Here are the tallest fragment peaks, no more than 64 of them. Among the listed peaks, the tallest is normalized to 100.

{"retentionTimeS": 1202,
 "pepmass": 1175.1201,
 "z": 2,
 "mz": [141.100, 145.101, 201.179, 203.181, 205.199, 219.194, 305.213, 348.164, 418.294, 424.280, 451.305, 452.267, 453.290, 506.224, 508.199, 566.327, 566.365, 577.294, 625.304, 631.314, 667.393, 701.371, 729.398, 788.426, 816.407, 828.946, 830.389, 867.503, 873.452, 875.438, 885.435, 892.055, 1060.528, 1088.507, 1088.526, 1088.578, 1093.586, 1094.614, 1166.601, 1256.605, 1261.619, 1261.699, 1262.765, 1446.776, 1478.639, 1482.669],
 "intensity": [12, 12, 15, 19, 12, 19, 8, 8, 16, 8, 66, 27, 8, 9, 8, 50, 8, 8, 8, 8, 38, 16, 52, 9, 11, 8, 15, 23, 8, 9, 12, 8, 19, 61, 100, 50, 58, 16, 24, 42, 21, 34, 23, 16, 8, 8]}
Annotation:
667.393: y(3) +TDK[+304.2054]
867.503: y(5) +SI
1093.586: y(7) +PE
1261.699: y(9) +PA
1446.776: y(11) +GQ
566.327: b(2) +[+304.2054]-FN
729.398: b(3) +Y
816.407: b(4) +S
1088.526: b(7) +SGQ
1256.605: b(9) +PA
885.435: b(5)-H2O
424.280: a(1)
788.426: a(4)
1060.528: a(7)
1166.601: precursor-NH3^2
305.213: cleaved tag
Candidates: {"[+304.2054]-FNYSSGQPAPESITDK[+304.2054]": "99%"}
Modified residues: an iTRAQ 8-plex tag on the N-terminus and an iTRAQ 8-plex tag on K16; Elemental formula: C90[13C]14H161N25[15N]2O34; Monoisotopic mass: 2348.2110 Da; Error: +6.2 ppm; Bonds covered: 8 of 15; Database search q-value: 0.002; Neutral mass: 2348.226 Da; Order not shown by the fragments: F1-N2, G6-Q7, P8-A9, P10-E11, S12-I13, T14-K16

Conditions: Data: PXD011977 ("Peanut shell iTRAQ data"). The analysed material came from Arachis hypogaea. Conditions of this sample: run type: fraction series; material: shell; extract: high-pH reversed-phase peptide fraction; itraq channels: mixed treatment conditions. Digested with trypsin. The instrument was TripleTOF 5600.